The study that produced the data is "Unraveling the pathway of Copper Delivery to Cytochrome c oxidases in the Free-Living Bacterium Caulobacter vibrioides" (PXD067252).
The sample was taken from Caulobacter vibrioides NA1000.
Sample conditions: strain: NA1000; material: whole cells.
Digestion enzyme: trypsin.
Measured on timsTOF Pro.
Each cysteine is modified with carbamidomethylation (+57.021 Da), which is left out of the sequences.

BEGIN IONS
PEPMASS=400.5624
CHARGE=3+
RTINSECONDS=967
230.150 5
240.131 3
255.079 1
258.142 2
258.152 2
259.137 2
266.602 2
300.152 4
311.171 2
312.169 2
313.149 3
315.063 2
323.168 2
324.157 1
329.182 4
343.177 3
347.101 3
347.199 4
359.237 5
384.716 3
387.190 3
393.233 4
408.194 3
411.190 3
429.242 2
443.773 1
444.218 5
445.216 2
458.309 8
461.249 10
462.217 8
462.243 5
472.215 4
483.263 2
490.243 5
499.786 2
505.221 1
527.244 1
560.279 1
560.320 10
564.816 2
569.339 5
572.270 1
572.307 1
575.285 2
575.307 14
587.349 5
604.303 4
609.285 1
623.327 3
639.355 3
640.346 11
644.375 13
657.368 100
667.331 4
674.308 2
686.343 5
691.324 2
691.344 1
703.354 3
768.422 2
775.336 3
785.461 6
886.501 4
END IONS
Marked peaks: y3 +ATR 347.20 | y4 +N 461.25 | y5 +V 560.32 | y6 +P 657.37 | y6²⁺ 329.18 | y7 +K 785.46 | y7²⁺ 393.23 | y8 +T 886.50 | y10²⁺ +LE 564.82 | y2-H2O 258.15 | y2-NH3 259.14 | y4-NH3 444.22 | y6-H2O 639.36 | y6-NH3 640.35 | y7-NH3 768.42 | y7-NH3²⁺ 384.72 | b6-NH3 623.33 | b6-NH3²⁺ 312.17 | int. TK 230.15 | int. PVN 311.17
Suggested sequence: ALETKPVNATR
Estimated confidence: very strong, 99%
Modified residues: none; Chemical formula: C51H90N16O17; Intensity explained: 55%; Cleavages seen: 7 of 10; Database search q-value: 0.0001; From protein: Transketolase (CCNA_03735, A0A0H3CFS6); Stretches of unproven order: L2-E3, A9-R11